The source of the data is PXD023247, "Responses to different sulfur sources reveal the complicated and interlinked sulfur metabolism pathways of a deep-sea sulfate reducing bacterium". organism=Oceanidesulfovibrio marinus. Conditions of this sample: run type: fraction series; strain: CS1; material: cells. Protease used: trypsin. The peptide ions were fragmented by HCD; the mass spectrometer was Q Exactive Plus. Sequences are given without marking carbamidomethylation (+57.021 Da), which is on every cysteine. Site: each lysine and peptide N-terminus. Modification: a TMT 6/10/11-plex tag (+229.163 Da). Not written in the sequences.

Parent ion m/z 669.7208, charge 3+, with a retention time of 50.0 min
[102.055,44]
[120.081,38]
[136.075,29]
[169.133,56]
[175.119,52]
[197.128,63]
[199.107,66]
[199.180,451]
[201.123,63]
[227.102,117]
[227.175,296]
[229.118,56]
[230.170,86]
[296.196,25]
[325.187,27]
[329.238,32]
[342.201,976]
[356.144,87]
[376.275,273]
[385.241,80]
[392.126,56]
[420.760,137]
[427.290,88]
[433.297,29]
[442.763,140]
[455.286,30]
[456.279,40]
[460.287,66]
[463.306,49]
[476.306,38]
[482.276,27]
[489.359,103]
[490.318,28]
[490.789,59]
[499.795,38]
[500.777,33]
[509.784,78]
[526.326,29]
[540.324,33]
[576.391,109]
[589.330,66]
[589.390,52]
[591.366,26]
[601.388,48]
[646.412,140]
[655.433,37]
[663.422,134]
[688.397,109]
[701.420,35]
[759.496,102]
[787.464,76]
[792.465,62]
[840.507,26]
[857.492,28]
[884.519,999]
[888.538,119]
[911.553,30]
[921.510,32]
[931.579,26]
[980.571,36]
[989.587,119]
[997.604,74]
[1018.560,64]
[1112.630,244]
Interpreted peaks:
  376.275 y1 +K
  489.359 y2 +L
  576.391 y3 +S
  663.422 y4 +S
  792.465 y5 +E
  921.510 y6 +E
  1018.560 y7 +P
  509.784 y7^2+
  329.238 b1 +V
  476.306 b2 +F
  589.390 b3 +L
  646.412 b4 +G
  759.496 b5 +I
  888.538 b6 +E
  989.587 b7 +T
  500.777 y7-18^2+
  356.144 int(PEE)
  102.055 imm. E
  120.081 imm. F
  230.170 tag ion
Leading candidate: VFLGIETPEESSLK [0.99]
Formula: C86[13C]8H153N17[15N]2O28
Calculated monoisotopic mass: 2006.1342 Da
Precursor mass error: +3.2 ppm
Cleavages seen: 13 of 13
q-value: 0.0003
Neutral mass: 2006.141 Da